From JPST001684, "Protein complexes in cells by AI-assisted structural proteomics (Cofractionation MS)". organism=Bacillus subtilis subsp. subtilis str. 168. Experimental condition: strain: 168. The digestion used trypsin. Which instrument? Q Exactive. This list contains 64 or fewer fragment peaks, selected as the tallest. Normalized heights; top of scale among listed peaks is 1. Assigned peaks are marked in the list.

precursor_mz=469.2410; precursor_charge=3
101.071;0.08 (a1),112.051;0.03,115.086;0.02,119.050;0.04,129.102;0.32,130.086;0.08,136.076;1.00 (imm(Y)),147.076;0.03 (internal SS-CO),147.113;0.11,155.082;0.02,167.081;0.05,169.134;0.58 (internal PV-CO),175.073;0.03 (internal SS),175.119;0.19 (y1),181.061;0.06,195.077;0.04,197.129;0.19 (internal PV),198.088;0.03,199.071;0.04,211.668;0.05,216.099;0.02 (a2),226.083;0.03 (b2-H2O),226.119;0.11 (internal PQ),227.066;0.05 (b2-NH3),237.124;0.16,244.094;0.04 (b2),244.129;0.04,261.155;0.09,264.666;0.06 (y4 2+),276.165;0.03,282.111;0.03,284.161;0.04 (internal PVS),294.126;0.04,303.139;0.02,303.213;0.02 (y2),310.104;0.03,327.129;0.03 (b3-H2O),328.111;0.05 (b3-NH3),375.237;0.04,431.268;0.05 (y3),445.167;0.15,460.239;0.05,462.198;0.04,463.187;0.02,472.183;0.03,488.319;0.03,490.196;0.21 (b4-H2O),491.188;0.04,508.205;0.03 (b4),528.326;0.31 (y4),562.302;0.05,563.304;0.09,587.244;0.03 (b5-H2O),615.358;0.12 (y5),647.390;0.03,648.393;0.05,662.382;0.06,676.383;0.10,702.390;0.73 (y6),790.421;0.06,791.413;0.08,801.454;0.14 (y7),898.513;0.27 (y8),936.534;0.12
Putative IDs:
1. QDTYPVSSPQKR, high
Chemical formula: C60H96N18O21; Explained intensity: 65%; Organism: Bacillus subtilis; Residues the ladder does not order: Q1-D2, T3-Y4